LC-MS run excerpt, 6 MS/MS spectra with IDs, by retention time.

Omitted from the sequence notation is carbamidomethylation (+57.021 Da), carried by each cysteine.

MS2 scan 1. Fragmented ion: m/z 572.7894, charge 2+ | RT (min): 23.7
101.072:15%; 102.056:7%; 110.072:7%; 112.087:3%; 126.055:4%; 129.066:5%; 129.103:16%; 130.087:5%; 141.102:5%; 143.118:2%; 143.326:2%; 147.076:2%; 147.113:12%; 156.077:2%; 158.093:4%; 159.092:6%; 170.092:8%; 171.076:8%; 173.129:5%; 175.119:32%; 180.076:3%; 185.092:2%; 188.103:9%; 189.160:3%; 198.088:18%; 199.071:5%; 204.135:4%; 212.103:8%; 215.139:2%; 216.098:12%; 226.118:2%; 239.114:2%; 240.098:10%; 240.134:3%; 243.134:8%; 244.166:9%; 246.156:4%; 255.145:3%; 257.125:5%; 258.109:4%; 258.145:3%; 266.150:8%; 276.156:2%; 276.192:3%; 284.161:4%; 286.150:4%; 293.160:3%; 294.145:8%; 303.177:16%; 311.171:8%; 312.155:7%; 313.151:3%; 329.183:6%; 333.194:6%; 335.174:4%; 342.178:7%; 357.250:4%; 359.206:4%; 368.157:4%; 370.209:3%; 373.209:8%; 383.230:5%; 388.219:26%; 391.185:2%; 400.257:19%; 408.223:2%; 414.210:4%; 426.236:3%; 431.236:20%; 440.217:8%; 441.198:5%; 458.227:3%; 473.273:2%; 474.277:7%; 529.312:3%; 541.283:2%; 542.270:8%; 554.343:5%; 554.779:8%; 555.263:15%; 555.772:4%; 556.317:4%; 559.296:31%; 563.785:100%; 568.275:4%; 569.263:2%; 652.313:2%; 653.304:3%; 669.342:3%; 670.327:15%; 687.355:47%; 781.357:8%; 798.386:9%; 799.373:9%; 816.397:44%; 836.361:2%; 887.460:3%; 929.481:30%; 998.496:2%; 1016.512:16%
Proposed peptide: QSLEQQQQR
Confidence: 99%
Fragment ions: 563.785 p-H2O 2+, 687.355 y_5, 816.397 y_6, 175.119 y_1, 559.296 y_4, 929.481 y_7, 431.236 y_3, 198.088 b_2-H2O, 1016.512 y_8, 303.177 y_2, 670.327 y_5-NH3, 101.072 a_1, 216.098 b_2, 240.098 int(EQ-H2O), 188.103 a_2, 799.373 y_6-NH3, 798.386 y_6-H2O, 243.134 int(LE), 542.270 y_4-NH3, 311.171 b_3-H2O, 440.217 b_4-H2O, 312.155 b_3-NH3, 102.056 Imm-E, 329.183 b_3, 441.198 b_4-NH3, 257.125 int(QQ), 199.071 b_2-NH3, 414.210 y_3-NH3, 286.150 y_2-NH3, 158.093 y_1-NH3, 258.109 int(EQ), 568.275 b_5-H2O, 458.227 b_4, 112.087 Imm-R-NH3, 215.139 int(LE-CO), 541.283 y_4-H2O, 998.496 y_8-H2O, 569.263 b_5-NH3

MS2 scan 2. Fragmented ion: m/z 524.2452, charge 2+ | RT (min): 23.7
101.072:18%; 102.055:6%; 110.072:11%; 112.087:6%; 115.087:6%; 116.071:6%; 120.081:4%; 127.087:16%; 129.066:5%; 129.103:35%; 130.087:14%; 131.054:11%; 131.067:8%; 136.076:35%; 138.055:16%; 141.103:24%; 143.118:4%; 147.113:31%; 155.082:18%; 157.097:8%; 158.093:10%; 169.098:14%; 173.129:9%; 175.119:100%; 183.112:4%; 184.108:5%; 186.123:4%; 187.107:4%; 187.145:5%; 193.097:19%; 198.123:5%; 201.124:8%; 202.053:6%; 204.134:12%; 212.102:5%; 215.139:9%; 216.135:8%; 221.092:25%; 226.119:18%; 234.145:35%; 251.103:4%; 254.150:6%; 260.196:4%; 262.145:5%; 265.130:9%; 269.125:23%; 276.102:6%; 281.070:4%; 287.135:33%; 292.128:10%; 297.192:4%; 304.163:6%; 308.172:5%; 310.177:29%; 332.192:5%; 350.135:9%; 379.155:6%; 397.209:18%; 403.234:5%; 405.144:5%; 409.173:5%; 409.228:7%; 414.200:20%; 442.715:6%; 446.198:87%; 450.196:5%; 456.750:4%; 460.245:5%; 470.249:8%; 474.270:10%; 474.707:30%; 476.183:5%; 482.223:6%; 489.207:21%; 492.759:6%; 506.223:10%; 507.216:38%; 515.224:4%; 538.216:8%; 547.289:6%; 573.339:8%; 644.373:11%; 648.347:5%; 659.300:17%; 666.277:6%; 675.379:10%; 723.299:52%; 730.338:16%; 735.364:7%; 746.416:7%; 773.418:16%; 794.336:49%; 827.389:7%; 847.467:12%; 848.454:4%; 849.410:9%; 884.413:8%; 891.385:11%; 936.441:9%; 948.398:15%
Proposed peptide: VGPAGQEM[+15.9949]DK
Confidence: 90%
Fragment ions: 446.198 y_8 2+, 723.299 y_6, 794.336 y_7, 129.103 a_2, 147.113 y_1, 474.707 y_9 2+, 414.200 y_8-CH4SO 2+, 101.072 Imm-Q, 226.119 int(GPA), 659.300 y_6-CH4SO, 730.338 y_7-CH4SO, 948.398 y_9, 130.087 y_1-NH3, 891.385 y_8, 157.097 b_2, 538.216 y_4, 884.413 y_9-CH4SO, 827.389 y_8-CH4SO, 254.150 b_3, 666.277 y_5, 102.055 Imm-E, 262.145 y_2, 405.144 int(QEM[+15.9949]), 409.173 y_3

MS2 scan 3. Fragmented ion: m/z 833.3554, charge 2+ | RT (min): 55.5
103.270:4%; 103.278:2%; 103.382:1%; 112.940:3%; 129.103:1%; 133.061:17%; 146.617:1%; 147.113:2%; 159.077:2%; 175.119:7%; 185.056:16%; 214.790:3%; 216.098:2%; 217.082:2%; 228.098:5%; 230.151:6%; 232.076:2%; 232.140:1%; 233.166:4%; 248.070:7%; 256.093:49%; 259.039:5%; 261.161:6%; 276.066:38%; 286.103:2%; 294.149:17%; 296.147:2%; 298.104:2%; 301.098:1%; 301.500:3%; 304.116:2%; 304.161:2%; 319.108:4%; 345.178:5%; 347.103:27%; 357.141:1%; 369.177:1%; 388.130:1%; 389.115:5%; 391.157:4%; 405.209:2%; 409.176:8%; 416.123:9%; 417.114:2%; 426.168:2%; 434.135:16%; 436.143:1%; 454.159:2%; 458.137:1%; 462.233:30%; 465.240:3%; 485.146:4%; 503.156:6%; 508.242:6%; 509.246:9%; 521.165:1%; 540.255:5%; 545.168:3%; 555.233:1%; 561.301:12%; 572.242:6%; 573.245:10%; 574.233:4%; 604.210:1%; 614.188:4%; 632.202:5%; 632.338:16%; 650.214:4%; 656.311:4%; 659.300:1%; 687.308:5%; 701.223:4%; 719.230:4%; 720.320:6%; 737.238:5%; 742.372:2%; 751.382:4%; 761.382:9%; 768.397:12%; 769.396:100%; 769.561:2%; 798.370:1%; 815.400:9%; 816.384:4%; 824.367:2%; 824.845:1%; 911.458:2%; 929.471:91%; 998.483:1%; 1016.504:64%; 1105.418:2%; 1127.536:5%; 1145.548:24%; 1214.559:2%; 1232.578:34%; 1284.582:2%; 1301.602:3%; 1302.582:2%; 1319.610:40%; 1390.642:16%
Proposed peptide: DCASSESPAEAVGTER
Confidence: 99%
Fragment ions: 929.471 y_9, 1016.504 y_10, 1319.610 y_13, 276.066 b_2, 1232.578 y_12, 462.233 y_4, 347.103 b_3, 1145.548 y_11, 632.338 y_6, 434.135 b_4, 1390.642 y_14, 561.301 y_5, 815.400 y_8-NH3, 761.382 y_7, 416.123 b_4-H2O, 175.119 y_1, 248.070 a_2, 503.156 b_5-H2O, 737.238 b_7, 632.202 b_6-H2O, 1127.536 y_11-H2O, 687.308 y_14-NH3 2+, 650.214 b_6, 719.230 b_7-H2O, 319.108 a_3, 1301.602 y_13-H2O, 465.240 y_9 2+, 217.082 int(SE), 159.077 int(AS), 405.209 y_3, 232.076 int(CA), 1105.418 b_11, 911.458 y_9-H2O, 304.116 int(SSE), 1302.582 y_13-NH3, 304.161 y_2, 1214.559 y_12-H2O, 286.103 int(SSE-H2O), 521.165 b_5, 998.483 y_10-H2O, 824.845 p-NH3 2+, 369.177 int(PAEA)

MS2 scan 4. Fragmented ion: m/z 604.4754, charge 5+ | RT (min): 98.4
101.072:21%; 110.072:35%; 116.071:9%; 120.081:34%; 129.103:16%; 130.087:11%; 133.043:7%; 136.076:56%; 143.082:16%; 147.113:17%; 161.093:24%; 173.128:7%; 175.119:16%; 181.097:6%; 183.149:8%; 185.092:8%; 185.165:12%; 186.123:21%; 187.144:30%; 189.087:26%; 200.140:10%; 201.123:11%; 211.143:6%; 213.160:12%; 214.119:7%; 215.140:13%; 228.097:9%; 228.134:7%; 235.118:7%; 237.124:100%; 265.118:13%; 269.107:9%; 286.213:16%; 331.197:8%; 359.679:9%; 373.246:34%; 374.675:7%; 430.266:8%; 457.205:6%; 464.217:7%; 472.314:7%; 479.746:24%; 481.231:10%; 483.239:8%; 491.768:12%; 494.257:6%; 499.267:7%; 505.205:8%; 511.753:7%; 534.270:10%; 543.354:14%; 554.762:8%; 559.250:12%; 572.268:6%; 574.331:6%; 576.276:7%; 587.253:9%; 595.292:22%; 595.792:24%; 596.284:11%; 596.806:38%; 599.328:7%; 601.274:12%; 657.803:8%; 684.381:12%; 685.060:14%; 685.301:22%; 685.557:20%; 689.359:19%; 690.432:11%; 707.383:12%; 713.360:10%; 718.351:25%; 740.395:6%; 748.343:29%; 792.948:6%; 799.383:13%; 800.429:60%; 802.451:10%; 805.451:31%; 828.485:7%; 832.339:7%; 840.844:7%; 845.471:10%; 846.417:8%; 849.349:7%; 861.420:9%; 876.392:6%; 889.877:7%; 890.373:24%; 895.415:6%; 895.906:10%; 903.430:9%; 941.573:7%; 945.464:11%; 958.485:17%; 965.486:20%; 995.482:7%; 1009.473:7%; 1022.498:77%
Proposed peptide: TYQGPHSTEEVCQYHSGVPIFHEGMK
Confidence: 90%
Fragment ions: 237.124 a_2, 136.076 Imm-Y, 110.072 Imm-H, 120.081 Imm-F, 748.343 y_6, 479.746 y_8 2+, 101.072 Imm-Q, 958.485 y_8, 147.113 y_1, 129.103 y_1-H2O, 265.118 b_2, 601.274 y_5, 130.087 y_1-NH3, 861.420 y_7, 1009.473 y_17 2+, 464.217 y_4, 133.043 Imm-C(cam), 840.844 b_14 2+, 374.675 y_6 2+, 832.339 b_14-NH3 2+, 895.415 y_15 2+

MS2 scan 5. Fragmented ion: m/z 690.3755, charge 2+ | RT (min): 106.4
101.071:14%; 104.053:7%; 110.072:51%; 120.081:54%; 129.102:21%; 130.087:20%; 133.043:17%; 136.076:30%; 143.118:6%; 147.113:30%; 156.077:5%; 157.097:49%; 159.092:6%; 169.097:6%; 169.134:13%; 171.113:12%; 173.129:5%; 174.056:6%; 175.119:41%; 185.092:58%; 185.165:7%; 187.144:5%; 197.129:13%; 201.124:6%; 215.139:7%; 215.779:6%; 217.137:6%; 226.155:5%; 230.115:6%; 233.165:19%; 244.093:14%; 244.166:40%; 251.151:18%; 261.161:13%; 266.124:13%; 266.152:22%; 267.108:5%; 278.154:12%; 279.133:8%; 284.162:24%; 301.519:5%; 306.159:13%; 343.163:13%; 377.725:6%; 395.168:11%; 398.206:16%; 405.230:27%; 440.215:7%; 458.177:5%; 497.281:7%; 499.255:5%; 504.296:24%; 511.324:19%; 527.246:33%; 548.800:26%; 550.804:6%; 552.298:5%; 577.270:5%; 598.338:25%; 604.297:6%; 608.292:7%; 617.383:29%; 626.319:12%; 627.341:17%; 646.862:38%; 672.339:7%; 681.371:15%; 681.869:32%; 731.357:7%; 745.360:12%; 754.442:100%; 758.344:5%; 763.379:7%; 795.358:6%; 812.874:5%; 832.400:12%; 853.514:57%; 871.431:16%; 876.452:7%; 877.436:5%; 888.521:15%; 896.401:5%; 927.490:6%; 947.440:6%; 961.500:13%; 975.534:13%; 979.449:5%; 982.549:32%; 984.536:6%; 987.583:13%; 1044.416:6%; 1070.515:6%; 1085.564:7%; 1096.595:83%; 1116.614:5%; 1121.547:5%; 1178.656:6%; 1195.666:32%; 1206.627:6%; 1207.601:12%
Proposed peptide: SPVNEVHLVVMR
Confidence: 99%
Fragment ions: 754.442 y_6, 1096.595 y_9, 185.092 b_2, 853.514 y_7, 110.072 Imm-H, 157.097 a_2, 175.119 y_1, 646.862 y_11 2+, 527.246 b_5, 982.549 y_8, 681.869 p-NH3 2+, 1195.666 y_10, 617.383 y_5, 405.230 y_3, 548.800 y_9 2+, 598.338 y_10 2+, 284.162 b_3, 504.296 y_4, 266.152 b_3-H2O, 251.151 int(HL), 398.206 b_4, 681.371 p-H2O 2+, 244.093 int(NE), 306.159 y_2, 343.163 int(VNE), 197.129 int(PV), 169.134 int(PV-CO), 975.534 b_9, 745.360 b_7-H2O, 626.319 b_6, 763.379 b_7, 104.053 Imm-M, 440.215 int(PVNE), 876.452 b_8, 377.725 y_6 2+, 1178.656 y_10-NH3, 499.255 a_5

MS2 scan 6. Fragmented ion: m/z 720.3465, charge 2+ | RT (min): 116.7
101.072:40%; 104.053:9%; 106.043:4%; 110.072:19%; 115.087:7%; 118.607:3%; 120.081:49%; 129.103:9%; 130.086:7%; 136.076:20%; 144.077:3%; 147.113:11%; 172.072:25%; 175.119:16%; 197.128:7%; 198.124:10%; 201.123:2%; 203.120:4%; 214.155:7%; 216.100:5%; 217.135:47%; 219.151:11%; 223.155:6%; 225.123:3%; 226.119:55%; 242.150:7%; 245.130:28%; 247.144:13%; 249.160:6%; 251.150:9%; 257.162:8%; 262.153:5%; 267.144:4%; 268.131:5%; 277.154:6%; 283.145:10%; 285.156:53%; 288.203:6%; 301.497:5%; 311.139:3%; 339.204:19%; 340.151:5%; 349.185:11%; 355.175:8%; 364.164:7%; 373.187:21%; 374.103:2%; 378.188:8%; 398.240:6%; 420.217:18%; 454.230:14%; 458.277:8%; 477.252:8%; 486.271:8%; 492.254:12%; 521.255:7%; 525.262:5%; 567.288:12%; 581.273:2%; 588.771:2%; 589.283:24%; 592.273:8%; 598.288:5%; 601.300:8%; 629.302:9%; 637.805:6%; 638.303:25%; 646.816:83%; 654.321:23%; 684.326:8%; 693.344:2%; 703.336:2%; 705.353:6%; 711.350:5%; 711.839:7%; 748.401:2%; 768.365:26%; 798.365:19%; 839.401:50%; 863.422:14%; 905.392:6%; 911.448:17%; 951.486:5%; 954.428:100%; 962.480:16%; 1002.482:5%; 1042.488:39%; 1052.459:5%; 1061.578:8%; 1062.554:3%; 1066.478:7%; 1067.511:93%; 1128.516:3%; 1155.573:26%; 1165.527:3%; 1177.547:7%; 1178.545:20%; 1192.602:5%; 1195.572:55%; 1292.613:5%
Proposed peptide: FPQLDANSFASSR
Confidence: 99%
Fragment ions: 954.428 y_9, 1067.511 y_10, 646.816 y_12 2+, 226.119 int(PQ), 1195.572 y_11, 839.401 y_8, 120.081 Imm-F, 217.135 a_2, 101.072 Imm-Q, 245.130 b_2, 768.365 y_7, 638.303 y_12-NH3 2+, 589.283 y_11-H2O 2+, 654.321 y_6, 373.187 b_3, 1178.545 b_11, 339.204 int(PQL), 420.217 y_4, 175.119 y_1, 454.230 int(PQLD), 567.288 y_5, 349.185 y_3, 198.124 int(PQ-CO), 486.271 b_4, 458.277 a_4, 601.300 b_5, 355.175 b_3-H2O, 242.150 int(QL), 711.839 p-NH3 2+, 214.155 int(QL-CO), 637.805 y_12-H2O 2+, 1292.613 y_12, 598.288 y_11 2+, 711.350 p-H2O 2+, 262.153 y_2

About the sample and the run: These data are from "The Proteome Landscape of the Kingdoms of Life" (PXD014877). Experimental condition: organism: Gallus gallus; fraction: high-pH fraction 7. Proteins were cut into peptides with trypsin. Acquired on Q Exactive with HCD.